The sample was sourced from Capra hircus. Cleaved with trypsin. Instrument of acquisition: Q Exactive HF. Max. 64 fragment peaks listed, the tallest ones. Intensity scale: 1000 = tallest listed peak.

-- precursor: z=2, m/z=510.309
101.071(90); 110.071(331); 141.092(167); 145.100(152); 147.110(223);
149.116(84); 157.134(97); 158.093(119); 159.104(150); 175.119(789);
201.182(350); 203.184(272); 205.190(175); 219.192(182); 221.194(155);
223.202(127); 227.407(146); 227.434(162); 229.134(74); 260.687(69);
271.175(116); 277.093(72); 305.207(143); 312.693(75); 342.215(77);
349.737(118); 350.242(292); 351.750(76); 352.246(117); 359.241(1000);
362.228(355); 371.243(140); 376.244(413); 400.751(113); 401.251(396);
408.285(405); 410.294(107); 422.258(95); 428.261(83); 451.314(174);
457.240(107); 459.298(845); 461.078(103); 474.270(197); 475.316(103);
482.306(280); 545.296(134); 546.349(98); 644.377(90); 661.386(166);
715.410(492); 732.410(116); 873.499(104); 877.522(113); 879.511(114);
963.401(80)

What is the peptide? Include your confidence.
#1 [iTRAQ8plex]-AVADAIR (99%)

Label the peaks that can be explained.
y3 = 359.241 | y1 = 175.119 | b1 = 376.244 | y4 = 474.270 | b4 = 661.386 | y5 = 545.296 | y1-NH3 = 158.093 | b5 = 732.410 | y2-NH3 = 271.175 | y4-NH3 = 457.240 | b2 = 475.316 | b3 = 546.349 | y6 = 644.377 | y3-NH3 = 342.215

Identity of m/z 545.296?
m/z: 545.296 | Ion: y5 | Description: the last 5 residues (ADAIR), charge 1+

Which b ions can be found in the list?
b1, b2, b3, b4 and b5.

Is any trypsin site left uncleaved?
Zero.

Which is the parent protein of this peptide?
T-complex protein 1 subunit delta (CCT4, A0A452EJT8), residues 49 to 55 (other genes whose proteins hold it: 2).